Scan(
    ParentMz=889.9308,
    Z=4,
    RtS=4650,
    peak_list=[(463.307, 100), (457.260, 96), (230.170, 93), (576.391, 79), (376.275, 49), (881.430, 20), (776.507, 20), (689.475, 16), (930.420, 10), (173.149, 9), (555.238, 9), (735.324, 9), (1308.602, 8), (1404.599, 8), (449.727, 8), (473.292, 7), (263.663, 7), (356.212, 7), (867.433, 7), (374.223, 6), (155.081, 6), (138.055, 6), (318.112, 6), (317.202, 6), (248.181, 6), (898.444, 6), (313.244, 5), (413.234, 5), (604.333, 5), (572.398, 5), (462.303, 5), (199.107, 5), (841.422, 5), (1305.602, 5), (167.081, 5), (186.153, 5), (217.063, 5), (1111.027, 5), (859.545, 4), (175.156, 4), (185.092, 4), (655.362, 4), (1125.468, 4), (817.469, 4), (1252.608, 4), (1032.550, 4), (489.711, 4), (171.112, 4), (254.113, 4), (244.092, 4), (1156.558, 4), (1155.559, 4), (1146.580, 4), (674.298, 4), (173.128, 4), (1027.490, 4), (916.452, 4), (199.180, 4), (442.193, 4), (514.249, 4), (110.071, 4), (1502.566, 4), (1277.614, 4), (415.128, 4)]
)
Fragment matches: 171.112 internal PT-CO, 199.107 internal PT, 230.170 cleaved tag, 244.092 internal QD, 317.202 b1, 356.212 b2-H2O, 374.223 b2, 376.275 y1, 442.193 internal PTQD, 457.260 b3-H3PO4, 463.307 y2, 473.292 internal DK[TMT6plex], 555.238 b3, 576.391 y3, 604.333 internal MDK[TMT6plex], 655.362 y10++, 689.475 y4, 735.324 b5-H2O, 776.507 y5, 898.444 b7-H3PO4, 1027.490 b8-H3PO4, 1125.468 b8
Putative peptide: [TMT6plex]-SGT[Phospho]PTQDEM[Oxidation]MDK[TMT6plex]PTSSSVDTMSLLSK[TMT6plex]
Conf.: 0.90
Other contenders: -
Modified residues: a TMT 6/10/11-plex tag on the N-terminus, phosphorylation on T3, oxidation on M9, a TMT 6/10/11-plex tag on K12 and a TMT 6/10/11-plex tag on K26
Molecular formula: C136[13C]12H250N32[15N]3O56PS3
Error: -1.8 ppm
Protein's organism: Homo sapiens
Precursor neutral mass: 3555.694 Da
Residues the ladder does not order: P4-E8, M9-S16, S17-M21

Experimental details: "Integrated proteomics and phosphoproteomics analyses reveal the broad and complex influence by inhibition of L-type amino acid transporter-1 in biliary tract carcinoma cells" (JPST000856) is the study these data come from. Species of origin: Homo sapiens. Recorded for this sample: strain: HuCCT1; material: biliary tract cancer cells; extract: IMAC phosphopeptide enrichment. The digest was prepared with trypsin. Which instrument? Q Exactive.